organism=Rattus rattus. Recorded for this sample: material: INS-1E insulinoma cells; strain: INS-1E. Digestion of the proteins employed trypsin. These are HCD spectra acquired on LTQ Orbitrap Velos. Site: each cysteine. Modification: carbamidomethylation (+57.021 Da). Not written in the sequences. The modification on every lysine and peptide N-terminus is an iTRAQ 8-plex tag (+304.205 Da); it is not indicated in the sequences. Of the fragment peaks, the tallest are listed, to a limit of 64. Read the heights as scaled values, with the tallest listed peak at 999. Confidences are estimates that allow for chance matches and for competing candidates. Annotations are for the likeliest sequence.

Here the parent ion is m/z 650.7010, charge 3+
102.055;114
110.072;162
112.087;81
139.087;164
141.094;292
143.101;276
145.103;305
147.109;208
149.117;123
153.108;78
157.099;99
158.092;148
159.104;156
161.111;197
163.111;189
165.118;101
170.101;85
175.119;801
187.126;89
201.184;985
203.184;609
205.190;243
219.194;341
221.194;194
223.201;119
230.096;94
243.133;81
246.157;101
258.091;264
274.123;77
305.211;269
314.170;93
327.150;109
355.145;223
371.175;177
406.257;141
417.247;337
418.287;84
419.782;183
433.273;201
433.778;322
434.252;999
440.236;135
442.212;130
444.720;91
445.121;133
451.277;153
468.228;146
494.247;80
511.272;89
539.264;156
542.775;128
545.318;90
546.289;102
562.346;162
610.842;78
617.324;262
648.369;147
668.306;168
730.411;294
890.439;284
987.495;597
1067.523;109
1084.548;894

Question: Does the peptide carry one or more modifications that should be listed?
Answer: No reportable modification.

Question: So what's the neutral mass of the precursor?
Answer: 1949.081 Da, calculated as (m/z − 1.00728) × 3.

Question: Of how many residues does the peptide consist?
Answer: 11 residues.

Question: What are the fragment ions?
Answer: y1 at 175.119; y3 at 417.247; y4 at 546.289; y5 at 617.324; y6 at 730.411; y7 at 890.439; y8 at 987.495; y8²⁺ at 494.247; y9 at 1084.548; y9²⁺ at 542.775; b1 at 434.252; b2²⁺ at 433.778; b5²⁺ at 610.842; y1-NH3 at 158.092; y9-NH3 at 1067.523; a1 at 406.257; internal LAE at 314.170; internal PPC at 355.145; internal PCL at 371.175; internal PCLA at 442.212; internal PPCL at 468.228; internal PPCLA at 539.264; internal PPCLAE at 668.306; E immonium at 102.055; R-NH3 immonium at 112.087; cleaved tag at 305.211

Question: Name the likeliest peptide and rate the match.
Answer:
- EKPPCLAELER - 99%

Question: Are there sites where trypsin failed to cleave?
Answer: No missed sites.

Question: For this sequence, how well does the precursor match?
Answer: The deviation from the calculated m/z of 650.7028 is -2.8 ppm.

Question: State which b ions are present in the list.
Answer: b1, b2 and b5.